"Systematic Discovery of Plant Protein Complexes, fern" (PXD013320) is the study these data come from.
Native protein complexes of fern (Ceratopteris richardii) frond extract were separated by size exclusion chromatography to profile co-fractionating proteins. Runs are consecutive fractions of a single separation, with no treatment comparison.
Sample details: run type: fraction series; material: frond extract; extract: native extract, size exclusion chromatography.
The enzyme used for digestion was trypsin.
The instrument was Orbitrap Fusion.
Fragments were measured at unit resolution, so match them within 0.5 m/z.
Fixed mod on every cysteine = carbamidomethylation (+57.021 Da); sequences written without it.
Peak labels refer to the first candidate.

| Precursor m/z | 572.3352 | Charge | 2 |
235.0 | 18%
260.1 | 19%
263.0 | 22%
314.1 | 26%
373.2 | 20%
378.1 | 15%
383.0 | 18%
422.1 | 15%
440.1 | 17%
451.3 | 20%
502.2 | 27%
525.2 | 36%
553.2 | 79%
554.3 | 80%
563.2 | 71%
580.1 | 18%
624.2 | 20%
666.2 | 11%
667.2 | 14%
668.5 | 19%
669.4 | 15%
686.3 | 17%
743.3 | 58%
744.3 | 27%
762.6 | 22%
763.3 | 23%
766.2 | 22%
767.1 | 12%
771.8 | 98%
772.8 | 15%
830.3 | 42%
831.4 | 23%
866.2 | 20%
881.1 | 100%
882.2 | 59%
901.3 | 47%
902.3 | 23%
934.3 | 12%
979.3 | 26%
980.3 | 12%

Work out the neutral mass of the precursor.
A neutral mass of 1142.656 Da follows from (m/z − 1.00728) × 2.

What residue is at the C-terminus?
K (lysine).

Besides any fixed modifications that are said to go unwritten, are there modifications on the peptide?
No modification to report.

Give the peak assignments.
260.1: y2
314.1: b3
373.2: y3
383.0: b4-H2O
440.1: b5-H2O
451.3: y9^2
502.2: y4
553.2: b6-H2O
563.2: parent-H2O^2
624.2: b7-H2O
686.3: y6
743.3: y7
744.3: y7 M+1
830.3: y8
831.4: y8 M+1
901.3: y9
902.3: y9 M+1
979.3: b10-H2O
980.3: b10-H2O M+1

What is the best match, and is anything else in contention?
{"ELASGIAEIIK": "99%"}

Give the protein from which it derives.
3-dehydroquinate synthase, chloroplastic (KP509_12G093200, A0A8T2TL65), residues 259 to 269.

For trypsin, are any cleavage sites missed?
Zero.

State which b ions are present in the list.
b3.